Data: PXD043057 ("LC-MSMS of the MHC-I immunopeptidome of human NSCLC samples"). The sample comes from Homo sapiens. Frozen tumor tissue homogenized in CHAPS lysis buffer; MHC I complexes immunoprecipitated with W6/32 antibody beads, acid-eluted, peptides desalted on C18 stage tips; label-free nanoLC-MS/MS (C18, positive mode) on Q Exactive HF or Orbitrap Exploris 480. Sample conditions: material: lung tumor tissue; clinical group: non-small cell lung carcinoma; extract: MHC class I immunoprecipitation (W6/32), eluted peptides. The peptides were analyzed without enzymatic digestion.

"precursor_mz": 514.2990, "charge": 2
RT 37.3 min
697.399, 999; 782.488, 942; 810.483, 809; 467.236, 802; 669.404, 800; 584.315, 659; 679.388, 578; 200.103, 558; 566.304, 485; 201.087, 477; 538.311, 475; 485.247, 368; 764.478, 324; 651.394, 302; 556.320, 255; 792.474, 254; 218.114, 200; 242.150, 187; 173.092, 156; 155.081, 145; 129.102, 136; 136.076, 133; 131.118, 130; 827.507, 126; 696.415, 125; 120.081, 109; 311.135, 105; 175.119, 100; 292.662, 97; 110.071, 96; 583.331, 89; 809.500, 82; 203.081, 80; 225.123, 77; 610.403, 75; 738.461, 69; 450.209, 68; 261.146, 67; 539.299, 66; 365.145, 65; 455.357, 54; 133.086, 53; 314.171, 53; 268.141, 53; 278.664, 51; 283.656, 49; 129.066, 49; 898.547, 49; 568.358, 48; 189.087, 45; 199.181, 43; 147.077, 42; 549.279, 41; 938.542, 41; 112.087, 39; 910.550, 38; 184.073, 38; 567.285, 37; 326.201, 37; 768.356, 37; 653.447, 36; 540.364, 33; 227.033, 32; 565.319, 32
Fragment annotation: y2 = 218.114 | y7 = 827.507 | y8 = 898.547 | b2 = 201.087 | b4 = 485.247 | b5 = 584.315 | b5(2+) = 292.662 | b6 = 697.399 | b7 = 810.483 | b8 = 938.542 | y2-18 = 200.103 | y3-17 = 314.171 | b3-18 = 311.135 | b4-18 = 467.236 | b5-18 = 566.304 | b5-17 = 567.285 | b5-18(2+) = 283.656 | b6-18 = 679.388 | b7-18 = 792.474 | a2 = 173.092 | a5 = 556.320 | a6 = 669.404 | a7 = 782.488 | a8 = 910.550 | internal LQ = 242.150 | imm. R-17 = 112.087
Candidate sequences:
* EAQRVILQA, 99%
Mods: none
Error: +1.2 ppm
Intensity explained: 72%
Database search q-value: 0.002
From protein: Collagen alpha-3(VI) chain (COL6A3, P12111)
Protein positions: 2754-2762
Organism: Homo sapiens
Stretches of unproven order: Q3-R4